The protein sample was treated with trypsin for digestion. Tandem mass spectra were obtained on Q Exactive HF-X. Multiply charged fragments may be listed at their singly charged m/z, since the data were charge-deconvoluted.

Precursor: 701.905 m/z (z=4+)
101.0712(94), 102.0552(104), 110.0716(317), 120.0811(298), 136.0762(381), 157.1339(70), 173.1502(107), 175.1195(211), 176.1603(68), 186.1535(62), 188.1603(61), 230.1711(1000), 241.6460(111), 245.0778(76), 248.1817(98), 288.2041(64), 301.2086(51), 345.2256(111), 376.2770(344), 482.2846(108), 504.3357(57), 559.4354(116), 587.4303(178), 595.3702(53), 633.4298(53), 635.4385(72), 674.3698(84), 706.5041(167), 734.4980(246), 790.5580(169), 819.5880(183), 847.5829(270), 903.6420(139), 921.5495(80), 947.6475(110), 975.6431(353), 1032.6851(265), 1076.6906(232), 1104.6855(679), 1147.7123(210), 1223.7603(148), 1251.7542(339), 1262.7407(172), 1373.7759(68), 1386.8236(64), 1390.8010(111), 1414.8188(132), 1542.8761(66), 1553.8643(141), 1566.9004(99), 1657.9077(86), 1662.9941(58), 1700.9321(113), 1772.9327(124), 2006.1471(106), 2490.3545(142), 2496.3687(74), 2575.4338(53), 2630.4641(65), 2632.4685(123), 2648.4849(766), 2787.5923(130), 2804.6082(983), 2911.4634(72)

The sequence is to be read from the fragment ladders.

The 4+ precursor at m/z 701.905 corresponds to a neutral mass of 2803.591 Da.

y series, reading in from the C-terminus, initial value water plus a proton (19.018):
y1 376.2770: +357.2592 = K(+229.16)
y3 790.5580: +414.2810 = possibly G + K(+229.16)
y4 903.6420: +113.0840 = L/I
y5 1032.6851: +129.0431 = E
y6 1147.7123: +115.0272 = D
y7 1262.7407: +115.0284 = D
y8 1390.8010: +128.0603 = Q
y9 1553.8643: +163.0633 = Y
y10 1700.9321: +147.0678 = F
Gap between the last y ion and the whole peptide (MH+): 1103.67 = an open gap

With a proton (1.007) as the starting point, the b ladder from the N-terminus reads:
b1 587.4303: +586.4230 = K(+229.16) with the terminal +229.16
b2 734.4980: +147.0677 = F
b3 847.5829: +113.0849 = L/I
b4 975.6431: +128.0602 = Q
b5 1104.6855: +129.0424 = E
b6 1251.7542: +147.0687 = F
b7 1414.8188: +163.0646 = Y
b8 1542.8761: +128.0573 = Q
b9 1657.9077: +115.0316 = D
b10 1772.9327: +115.0250 = D

These singly charged ions give only part of the sequence: [TMT6plex]-K[TMT6plex]FLQEFYQDDEL(414.2810 Da)K[TMT6plex]. L = Leu or Ile.

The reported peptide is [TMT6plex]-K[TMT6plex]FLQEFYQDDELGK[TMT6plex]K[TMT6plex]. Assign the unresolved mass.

The gap of 414.2810 is GK[TMT6plex], calculated 414.279.
The peptide's calculated mass is 2803.593 Da.

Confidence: secure
Assignments:
376.2770,y1
790.5580,y3
903.6420,y4
1032.6851,y5
1147.7123,y6
1262.7407,y7
1390.8010,y8
1553.8643,y9
1700.9321,y10
587.4303,b1
734.4980,b2
847.5829,b3
975.6431,b4
1104.6855,b5
1251.7542,b6
1414.8188,b7
1542.8761,b8
1657.9077,b9
1772.9327,b10
1373.7759,y8-NH3
559.4354,a1
706.5041,a2
819.5880,a3
947.6475,a4
1076.6906,a5
1223.7603,a6
1386.8236,a7
2804.6082,precursor
245.0778,internal DE
101.0712,imm. Q
102.0552,imm. E
120.0811,imm. F
136.0762,imm. Y
230.1711,intact tag